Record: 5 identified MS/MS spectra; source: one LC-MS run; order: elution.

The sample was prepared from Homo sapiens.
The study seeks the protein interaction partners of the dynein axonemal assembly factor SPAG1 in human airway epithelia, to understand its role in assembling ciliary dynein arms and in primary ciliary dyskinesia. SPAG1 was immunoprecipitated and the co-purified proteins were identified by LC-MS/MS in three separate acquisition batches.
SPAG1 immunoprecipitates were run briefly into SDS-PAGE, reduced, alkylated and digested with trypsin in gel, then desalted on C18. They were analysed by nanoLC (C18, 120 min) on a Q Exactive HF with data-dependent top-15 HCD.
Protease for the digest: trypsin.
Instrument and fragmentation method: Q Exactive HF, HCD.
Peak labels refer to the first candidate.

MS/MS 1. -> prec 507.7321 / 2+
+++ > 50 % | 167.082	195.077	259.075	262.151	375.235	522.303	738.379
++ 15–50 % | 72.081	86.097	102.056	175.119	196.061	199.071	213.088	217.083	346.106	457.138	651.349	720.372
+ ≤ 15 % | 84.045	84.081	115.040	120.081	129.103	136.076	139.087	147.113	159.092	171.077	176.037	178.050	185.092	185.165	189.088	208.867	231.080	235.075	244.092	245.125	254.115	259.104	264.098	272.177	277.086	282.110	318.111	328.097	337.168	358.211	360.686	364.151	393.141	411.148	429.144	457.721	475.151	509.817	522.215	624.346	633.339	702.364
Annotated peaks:
175.119: y1
262.151: y2
375.235: y3
522.303: y4
651.349: y5
738.379: y6
277.086: b2
245.125: y2-17
358.211: y3-17
633.339: y5-18
720.372: y6-18
360.686: y6-18^2+
213.088: b2-64
259.075: b2-18
346.106: b3-18
475.151: b4-18
102.056: a1
189.088: int. SE-28
199.071: int. SE-18
217.083: int. SE
235.075: int. M(+15.99)S
364.151: int. SEF
84.045: imm(E-18)
86.097: imm(L/I)
120.081: imm(F)
Peptide call: EM(+15.99)SEFLSR
Probability correct: 99%

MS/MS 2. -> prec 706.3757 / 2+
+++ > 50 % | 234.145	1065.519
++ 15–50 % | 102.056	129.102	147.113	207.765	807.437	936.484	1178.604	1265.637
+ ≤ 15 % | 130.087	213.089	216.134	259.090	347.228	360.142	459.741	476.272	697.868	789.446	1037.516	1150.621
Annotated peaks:
147.113: y1
234.145: y2
347.228: y3
476.272: y4
807.437: b7
936.484: b8
1065.519: b9
1178.604: b10
1265.637: b11
129.102: y1-18
130.087: y1-17
216.134: y2-18
459.741: b8-18^2+
697.868: prec-17^2+
360.142: int. TEE
102.056: imm(E)
Peptide call: RYVSSLTEEISK
Probability correct: 90%

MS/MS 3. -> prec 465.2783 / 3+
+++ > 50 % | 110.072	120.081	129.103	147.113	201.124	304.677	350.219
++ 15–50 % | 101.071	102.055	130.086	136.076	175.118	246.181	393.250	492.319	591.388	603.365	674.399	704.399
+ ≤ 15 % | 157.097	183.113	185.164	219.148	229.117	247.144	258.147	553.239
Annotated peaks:
147.113: y1
246.181: y2
393.250: y3
492.319: y4
591.388: y5
350.219: b3
603.365: b6
674.399: b7
129.103: y1-18
130.086: y1-17
185.164: a2
157.097: int. GV
201.124: int. EV-28
219.148: int. VF-28
229.117: int. EV
247.144: int. VF
102.055: imm(E)
110.072: imm(H)
120.081: imm(F)
Peptide call: LVHPGVAEVVFVK
Probability correct: 99%

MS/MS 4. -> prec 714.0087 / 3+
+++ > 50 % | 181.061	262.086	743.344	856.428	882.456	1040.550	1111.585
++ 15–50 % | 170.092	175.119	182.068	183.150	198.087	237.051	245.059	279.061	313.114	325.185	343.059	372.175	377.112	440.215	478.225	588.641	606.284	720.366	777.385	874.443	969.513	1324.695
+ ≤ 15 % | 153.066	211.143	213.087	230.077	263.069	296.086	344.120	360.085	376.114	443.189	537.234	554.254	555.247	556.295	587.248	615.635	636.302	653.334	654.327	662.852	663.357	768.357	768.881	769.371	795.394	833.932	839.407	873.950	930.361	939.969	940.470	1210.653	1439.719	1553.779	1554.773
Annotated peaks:
175.119: y1
478.225: y4
606.284: y5
743.344: y6
372.175: y6^2+
856.428: y7
969.513: y8
1040.550: y9
1111.585: y10
556.295: y10^2+
1210.653: y11
1324.695: y12
662.852: y12^2+
1439.719: y13
720.366: y13^2+
1553.779: y14
777.385: y14^2+
833.932: y15^2+
882.456: y16^2+
588.641: y16^3+
939.969: y17^2+
262.086: b2
377.112: b3
587.248: b5
930.361: b8
839.407: y7-17
768.881: y14-17^2+
873.950: y16-17^2+
198.087: b2-64
245.059: b2-17
313.114: b3-64
360.085: b3-17
183.150: int. PL-28
211.143: int. PL
213.087: int. DP
230.077: int. ND
263.069: int. M(+15.99)D
325.185: int. PLN
344.120: int. NDN
440.215: int. DPLN
443.189: int. NDNV
554.254: int. PLNDN
663.357: y12^2+ iso1
874.443: y16-17^2+ iso1
940.470: y17^2+ iso1
1554.773: y14 iso1
Peptide call: NM(+15.99)DPLNDNVAALLHQSTDR
Probability correct: 99%

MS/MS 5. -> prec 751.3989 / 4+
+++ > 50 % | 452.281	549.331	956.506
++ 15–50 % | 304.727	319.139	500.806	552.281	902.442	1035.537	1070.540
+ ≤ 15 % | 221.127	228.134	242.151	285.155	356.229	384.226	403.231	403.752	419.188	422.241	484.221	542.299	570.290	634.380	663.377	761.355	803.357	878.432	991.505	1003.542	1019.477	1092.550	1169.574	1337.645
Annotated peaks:
403.752: y7^2+
452.281: y8^2+
500.806: y9^2+
549.331: y10^2+
634.380: y12^2+
228.134: b3
285.155: b4
384.226: b5
570.290: b7
991.505: b12
552.281: b7-18
356.229: a5
422.241: int. PGPLG
Peptide call: GGLGVGEPGPLGGGGSGGPQM(+15.99)GLPPPPPALRPR
Probability correct: 90%